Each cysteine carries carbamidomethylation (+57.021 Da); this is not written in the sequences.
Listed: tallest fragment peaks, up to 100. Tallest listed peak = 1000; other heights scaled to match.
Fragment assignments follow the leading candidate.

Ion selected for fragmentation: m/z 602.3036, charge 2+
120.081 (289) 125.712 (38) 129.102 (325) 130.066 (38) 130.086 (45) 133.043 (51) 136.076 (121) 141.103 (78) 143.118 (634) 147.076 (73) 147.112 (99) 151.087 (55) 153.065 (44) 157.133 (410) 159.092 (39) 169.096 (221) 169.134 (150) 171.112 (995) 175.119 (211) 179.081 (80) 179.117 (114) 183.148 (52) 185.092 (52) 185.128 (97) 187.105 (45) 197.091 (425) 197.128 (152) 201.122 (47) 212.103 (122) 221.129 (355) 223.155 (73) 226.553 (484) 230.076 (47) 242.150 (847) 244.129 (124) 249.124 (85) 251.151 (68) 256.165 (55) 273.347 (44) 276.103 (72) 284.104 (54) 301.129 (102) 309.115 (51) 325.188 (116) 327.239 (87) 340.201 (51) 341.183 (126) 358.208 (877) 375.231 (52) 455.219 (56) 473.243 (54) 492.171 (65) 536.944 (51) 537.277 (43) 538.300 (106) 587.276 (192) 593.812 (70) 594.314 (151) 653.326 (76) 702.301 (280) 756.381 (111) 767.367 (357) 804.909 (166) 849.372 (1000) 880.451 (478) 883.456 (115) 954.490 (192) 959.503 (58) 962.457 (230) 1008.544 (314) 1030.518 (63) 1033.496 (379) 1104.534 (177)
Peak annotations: y1 147.112 | y3 358.208 | y4 473.243 | y5 587.276 | y6 702.301 | y7 849.372 | y8 962.457 | y9 1033.496 | y10 1104.534 | b2 171.112 | b3 242.150 | y1-H2O 129.102 | y1-NH3 130.086 | y2-NH3 244.129 | y3-NH3 341.183 | y4-H2O 455.219 | a2 143.118 | int AI-CO 157.133 | int AI 185.128 | int PN 212.103 | int DN 230.076 | int AAI 256.165 | int FDND 492.171 | Imm-F 120.081
Call: VAAIFDNDPNK
Estimated confidence: 0.99
PTMs: none | Chemical formula: C53H82N14O18 | Error: -0.4 ppm | Intensity explained: 55% | Bond coverage: 9 of 10 | Organism: Fervidobacterium pennivorans

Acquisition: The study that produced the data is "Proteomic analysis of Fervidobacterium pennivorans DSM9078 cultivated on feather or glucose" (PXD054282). The sample was obtained from Fervidobacterium pennivorans DSM 9078. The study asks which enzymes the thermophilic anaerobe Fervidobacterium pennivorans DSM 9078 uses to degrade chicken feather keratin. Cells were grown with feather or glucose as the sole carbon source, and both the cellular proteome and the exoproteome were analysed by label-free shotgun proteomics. Experimental condition: strain: DSM 9078; genome: CP003260. Cleavage enzyme: trypsin. Spectra were acquired on Orbitrap Exploris 480.